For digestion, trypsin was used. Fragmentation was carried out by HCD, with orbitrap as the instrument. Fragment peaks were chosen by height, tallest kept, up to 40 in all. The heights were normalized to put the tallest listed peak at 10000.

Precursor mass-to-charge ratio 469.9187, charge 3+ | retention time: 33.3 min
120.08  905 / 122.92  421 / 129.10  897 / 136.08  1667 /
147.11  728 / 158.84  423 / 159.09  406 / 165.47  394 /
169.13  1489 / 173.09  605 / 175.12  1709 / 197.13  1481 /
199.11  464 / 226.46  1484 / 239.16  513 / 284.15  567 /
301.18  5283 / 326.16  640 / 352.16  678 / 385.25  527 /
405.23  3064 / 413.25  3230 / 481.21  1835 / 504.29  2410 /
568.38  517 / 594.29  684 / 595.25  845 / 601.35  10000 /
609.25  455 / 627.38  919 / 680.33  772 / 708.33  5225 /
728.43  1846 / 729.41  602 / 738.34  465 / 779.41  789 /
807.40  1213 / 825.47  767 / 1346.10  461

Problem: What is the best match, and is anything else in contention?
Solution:
  HVDEIGGVPVVMR, 0.99

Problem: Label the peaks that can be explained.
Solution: 169.13 -> VP-CO internal | 175.12 -> y1+ | 197.13 -> VP internal | 301.18 -> y5++ | 326.16 -> b6++ | 352.16 -> b3+ | 405.23 -> y3+ | 481.21 -> b4+ | 504.29 -> y4+ | 594.29 -> b5+ | 601.35 -> y5+ | 708.33 -> b7+ | 779.41 -> a8+ | 807.40 -> b8+

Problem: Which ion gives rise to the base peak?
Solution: The peak at m/z 601.35 is y5+: the last 5 residues (PVVMR), charge 1+.

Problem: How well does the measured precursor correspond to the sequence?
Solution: m/z (calc) = 469.9186; error = +0.2 ppm.

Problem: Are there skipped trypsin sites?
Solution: None were missed.

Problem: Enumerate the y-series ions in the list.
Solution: y1, y3, y4 and y5.